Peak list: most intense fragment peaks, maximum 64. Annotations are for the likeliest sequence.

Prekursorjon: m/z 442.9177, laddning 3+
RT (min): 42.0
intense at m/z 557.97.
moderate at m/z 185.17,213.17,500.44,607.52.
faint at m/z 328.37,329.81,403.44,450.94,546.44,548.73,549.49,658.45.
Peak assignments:
- y6, 658.45
- y8++, 450.94
- y9++, 500.44
- y10++, 557.97
- y11++, 607.52
- b2, 213.17
- a2, 185.17
Interpretation: IVDVKNPEASVR (confidence 0.90)
Mods: none
Backbone bonds with an ion: 5 of 11
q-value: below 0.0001
Species: Bos taurus
Measured neutral mass: 1325.731 Da

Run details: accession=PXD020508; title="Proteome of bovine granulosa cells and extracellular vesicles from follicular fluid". Source organism: Bos taurus. Recorded for this sample: material: follicular fluid extracellular vesicles; setting: small antral follicles 3-6 mm; extract: SDS-PAGE 10 bands, in-gel trypsin digest. Peptides were produced with trypsin as the protease. Mass spectrometer: LTQ Orbitrap Velos. Fragments were measured at unit resolution, so match them within 0.5 m/z.